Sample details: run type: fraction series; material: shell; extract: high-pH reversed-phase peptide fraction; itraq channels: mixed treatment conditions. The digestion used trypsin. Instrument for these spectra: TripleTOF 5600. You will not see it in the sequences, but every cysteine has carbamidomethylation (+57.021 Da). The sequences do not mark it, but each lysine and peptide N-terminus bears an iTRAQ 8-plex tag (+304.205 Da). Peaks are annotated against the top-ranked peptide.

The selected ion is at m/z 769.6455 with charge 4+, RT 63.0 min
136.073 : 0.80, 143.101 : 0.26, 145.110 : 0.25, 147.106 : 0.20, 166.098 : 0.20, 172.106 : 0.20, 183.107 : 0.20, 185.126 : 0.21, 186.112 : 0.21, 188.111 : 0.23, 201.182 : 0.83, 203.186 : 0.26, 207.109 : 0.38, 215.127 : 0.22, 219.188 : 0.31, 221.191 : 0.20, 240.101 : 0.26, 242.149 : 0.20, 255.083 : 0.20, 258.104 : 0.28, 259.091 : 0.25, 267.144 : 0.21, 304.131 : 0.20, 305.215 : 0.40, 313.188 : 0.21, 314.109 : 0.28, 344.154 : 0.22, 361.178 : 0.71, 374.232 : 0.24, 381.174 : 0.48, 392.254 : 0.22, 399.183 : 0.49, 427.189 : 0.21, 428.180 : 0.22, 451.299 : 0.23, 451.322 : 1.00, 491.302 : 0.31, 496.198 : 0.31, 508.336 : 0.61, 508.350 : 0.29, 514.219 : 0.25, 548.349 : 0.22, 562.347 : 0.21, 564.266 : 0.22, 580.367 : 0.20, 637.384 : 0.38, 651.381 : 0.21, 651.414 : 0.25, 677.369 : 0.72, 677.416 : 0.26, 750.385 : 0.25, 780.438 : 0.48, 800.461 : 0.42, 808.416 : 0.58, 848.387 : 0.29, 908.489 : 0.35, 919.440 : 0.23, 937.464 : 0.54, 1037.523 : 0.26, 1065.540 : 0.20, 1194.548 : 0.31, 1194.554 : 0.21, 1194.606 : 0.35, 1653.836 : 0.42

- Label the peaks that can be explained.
  y1 451.322, y2 508.336, y3 637.384, y4 800.461, b4 677.369, b5 808.416, b6 937.464, b7 1065.540, b8 1194.554, b12 1653.836, b6-H2O 919.440, a7 1037.523, LQA internal 313.188, imm Y 136.073, whole tag 305.215

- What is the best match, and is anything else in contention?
  SVGEMEQEFLQALQAFYYEGK, secure

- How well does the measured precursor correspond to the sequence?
  Taking 769.6453 as the calculated m/z, the error equals +0.3 ppm.

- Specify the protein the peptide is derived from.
  PGR5-like protein (Ahy_A01g002316, A0A445EQI1), residues 99 to 119 (other genes whose proteins hold it: 3).

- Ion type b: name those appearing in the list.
  b4, b5, b6, b7, b8 and b12.